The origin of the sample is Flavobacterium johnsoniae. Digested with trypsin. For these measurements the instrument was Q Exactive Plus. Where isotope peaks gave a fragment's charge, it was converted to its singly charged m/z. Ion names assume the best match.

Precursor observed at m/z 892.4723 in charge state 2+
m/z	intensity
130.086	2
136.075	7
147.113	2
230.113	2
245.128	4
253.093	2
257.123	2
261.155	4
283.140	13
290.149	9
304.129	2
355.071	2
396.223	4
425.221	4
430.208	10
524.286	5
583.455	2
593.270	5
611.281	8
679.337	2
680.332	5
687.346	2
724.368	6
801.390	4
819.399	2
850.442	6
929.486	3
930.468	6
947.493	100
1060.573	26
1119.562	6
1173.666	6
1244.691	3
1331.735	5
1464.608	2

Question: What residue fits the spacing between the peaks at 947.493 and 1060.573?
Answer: Spacing 113.080 -> leucine or isoleucine (L/I), residue mass 113.084.

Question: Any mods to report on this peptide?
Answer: No, nothing to report.

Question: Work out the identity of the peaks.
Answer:
147.113  y1
261.155  y2
680.332  y6
850.442  y8
947.493  y9
1060.573  y10
1173.666  y11
1244.691  y12
1331.735  y13
290.149  b3
611.281  b6
724.368  b7
130.086  y1-NH3
930.468  y9-NH3
593.270  b6-H2O
257.123  internal GQA
524.286  internal PGLGQA
136.075  Imm-Y

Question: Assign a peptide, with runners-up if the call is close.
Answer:
1. AAFYSAILPGLGQAYNK (prob. 99%)

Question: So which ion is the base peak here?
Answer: The annotation at m/z 947.493 is y9, which stands for the last 9 residues (PGLGQAYNK), charge 1+.

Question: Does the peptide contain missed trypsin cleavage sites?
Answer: Count: 0.

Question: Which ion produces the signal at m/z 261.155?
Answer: m/z 261.155 represents y2, namely the last 2 residues (NK), charge 1+.

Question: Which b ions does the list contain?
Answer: b3, b6 and b7.